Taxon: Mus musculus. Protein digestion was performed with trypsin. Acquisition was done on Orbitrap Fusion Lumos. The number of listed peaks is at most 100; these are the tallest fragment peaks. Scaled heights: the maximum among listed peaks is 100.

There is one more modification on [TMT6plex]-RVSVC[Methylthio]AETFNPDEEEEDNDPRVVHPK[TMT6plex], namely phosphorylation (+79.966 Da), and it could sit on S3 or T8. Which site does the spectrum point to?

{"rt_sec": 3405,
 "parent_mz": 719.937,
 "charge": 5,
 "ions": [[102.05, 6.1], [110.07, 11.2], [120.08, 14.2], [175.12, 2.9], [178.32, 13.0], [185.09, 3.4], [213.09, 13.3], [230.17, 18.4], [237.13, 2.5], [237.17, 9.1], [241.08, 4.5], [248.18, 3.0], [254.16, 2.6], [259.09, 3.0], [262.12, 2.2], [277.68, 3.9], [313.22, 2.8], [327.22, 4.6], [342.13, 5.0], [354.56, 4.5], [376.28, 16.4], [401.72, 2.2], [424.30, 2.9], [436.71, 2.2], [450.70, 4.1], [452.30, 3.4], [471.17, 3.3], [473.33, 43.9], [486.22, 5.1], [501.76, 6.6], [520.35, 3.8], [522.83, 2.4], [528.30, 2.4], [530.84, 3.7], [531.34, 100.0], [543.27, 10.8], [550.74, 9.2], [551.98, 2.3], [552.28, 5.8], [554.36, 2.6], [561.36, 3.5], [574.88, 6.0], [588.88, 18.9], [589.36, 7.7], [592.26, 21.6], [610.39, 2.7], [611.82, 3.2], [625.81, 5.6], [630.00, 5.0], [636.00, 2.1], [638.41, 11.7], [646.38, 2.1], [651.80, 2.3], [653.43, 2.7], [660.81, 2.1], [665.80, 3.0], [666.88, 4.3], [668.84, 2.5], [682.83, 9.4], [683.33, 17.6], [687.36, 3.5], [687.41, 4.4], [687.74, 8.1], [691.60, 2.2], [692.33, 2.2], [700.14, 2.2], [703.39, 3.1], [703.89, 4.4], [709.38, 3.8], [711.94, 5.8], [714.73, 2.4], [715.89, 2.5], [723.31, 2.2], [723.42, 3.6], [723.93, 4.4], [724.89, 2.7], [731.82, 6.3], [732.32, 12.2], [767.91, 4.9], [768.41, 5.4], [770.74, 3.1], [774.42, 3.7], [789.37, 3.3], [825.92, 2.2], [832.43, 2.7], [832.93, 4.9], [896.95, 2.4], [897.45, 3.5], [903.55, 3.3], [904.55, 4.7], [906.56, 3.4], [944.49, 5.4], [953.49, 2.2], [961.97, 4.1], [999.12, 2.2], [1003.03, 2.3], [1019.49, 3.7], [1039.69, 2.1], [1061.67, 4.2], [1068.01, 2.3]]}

b(5)++ at 450.70, b(6)++ at 486.22 and b(7)++ at 550.74 can be explained by S3 but not by T8. The modification resides on S3; written in full, [TMT6plex]-RVS[Phospho]VC[Methylthio]AETFNPDEEEEDNDPRVVHPK[TMT6plex].

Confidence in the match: 99%
Ion assignments: y(7)++ at 531.34, y(2)+ at 473.33, b(8)-H2O++ at 592.26, intact tag at 230.17, y(1)+ at 376.28, Imm-F at 120.08, PD internal at 213.09, Imm-H at 110.07, b(10)-H3PO4++ at 682.83, b(7)++ at 550.74, y(2)++ at 237.17, PRVVH internal at 589.36, b(7)-H3PO4++ at 501.76, b(10)++ at 731.82, Imm-E at 102.05, b(8)-H3PO4++ at 552.28, b(9)-H3PO4++ at 625.81, y(11)++ isotope at 768.41, b(6)++ at 486.22, PDE internal at 342.13, y(11)++ at 767.91, y(12)++ isotope at 832.93, b(4)-H3PO4++ at 327.22, y(7)+++ at 354.56, EE-H2O internal at 241.08, y(10)++ isotope at 703.89, y(7)+ at 1061.67, b(5)++ at 450.70, b(3)-H3PO4++ at 277.68, y(13)++ isotope at 897.45, PRVV internal at 452.30, PD-CO internal at 185.09, PDEE internal at 471.17, y(10)++ at 703.39, b(9)-H2O++ at 665.80, EE internal at 259.09, y(3)+ at 610.39, y(12)++ at 832.43, b(4)-H3PO4+ at 653.43, b(3)-H3PO4+ at 554.36, PR internal at 254.16, VH internal at 237.13, y(13)++ at 896.95, y(7)-NH3++ at 522.83, FN internal at 262.12, b(10)-NH3++ at 723.31, b(5)-H3PO4++ at 401.72